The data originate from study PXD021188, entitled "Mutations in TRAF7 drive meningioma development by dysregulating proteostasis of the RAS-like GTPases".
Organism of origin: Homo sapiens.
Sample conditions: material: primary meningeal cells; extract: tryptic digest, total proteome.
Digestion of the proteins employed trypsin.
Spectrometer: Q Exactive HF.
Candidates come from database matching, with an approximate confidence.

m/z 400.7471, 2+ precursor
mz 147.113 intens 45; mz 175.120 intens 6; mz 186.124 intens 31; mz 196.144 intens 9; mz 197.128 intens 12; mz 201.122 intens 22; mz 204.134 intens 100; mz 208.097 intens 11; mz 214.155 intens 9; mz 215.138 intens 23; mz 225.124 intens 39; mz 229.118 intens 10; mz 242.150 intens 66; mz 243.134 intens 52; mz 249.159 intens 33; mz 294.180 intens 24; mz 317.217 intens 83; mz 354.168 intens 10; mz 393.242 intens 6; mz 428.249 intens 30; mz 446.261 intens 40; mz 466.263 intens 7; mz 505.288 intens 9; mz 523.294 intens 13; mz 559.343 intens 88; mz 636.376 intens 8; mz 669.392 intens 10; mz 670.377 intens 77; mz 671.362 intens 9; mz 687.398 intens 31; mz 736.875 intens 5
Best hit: LQIELGK
How sure: low, 50%
Also possible: LQIEIGK - low, 50%
I/L variants: identical fragment masses.
Measured neutral mass: 799.480 Da
Fragment ions for the first candidate: {"147.113": "y1", "204.134": "y2", "317.217": "y3", "446.261": "y4", "559.343": "y5", "687.398": "y6", "242.150": "b2", "186.124": "y2-H2O", "428.249": "y4-H2O", "669.392": "y6-H2O", "670.377": "y6-NH3", "225.124": "b2-NH3", "466.263": "b4-H2O", "636.376": "b6-H2O", "214.155": "a2", "215.138": "int IE-CO", "243.134": "int IE"}